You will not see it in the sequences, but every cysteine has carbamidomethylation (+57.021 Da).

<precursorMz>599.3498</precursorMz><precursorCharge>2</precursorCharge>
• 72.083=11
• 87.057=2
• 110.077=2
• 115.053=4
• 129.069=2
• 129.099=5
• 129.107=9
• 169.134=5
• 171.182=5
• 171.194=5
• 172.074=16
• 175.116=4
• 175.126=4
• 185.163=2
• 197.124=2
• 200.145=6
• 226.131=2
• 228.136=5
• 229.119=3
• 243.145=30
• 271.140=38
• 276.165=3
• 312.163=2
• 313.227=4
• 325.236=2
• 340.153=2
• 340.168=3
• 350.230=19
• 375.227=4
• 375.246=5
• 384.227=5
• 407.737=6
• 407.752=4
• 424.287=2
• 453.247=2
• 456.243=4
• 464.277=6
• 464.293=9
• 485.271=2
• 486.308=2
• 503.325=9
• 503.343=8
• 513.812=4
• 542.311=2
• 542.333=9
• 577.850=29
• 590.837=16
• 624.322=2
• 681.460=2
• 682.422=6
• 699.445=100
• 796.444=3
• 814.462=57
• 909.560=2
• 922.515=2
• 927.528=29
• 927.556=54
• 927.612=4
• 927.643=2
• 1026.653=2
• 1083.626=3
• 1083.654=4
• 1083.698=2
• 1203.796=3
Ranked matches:
  (carb)-AGVIDPVKVTR 0.85
  something unlisted 0.15
Molecular formula: C52H92N16O16
Calculated mass: 1196.6877 Da
Matched intensity: 69%
Bonds covered: 9 of 10
Measured neutral mass: 1196.685 Da
Fragment ions:
mz,ion
175.116,y1
276.165,y2
375.227,y3
503.325,y4
699.445,y6
350.230,y6++
814.462,y7
407.737,y7++
927.556,y8
464.277,y8++
513.812,y9++
1083.654,y10
542.333,y10++
172.074,b2
271.140,b3
384.227,b4
922.515,b9
486.308,y4-NH3
682.422,y6-NH3
909.560,y8-H2O
453.247,b9-NH3++
87.057,a1
243.145,a3
590.837,precursor-NH3++
229.119,internal-ID
424.287,internal-PVKV
72.083,immonium V

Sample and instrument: Taxon: Streptomyces globisporus. Streptomyces isolates from the rhizosphere of wild medicinal plants are screened for novel bioactive compounds, with shotgun proteomics used to support discovery and characterization. Isolates were grown in ISP-4 broth for three days and their intracellular proteins were profiled. The sample: material: mycelium; setting: rhizosphere isolate of wild medicinal plants; medium: ISP-4 broth; time: 3 days growth; extract: intracellular proteins, tryptic digest. Proteins were digested with trypsin. The instrument used was TripleTOF 5600.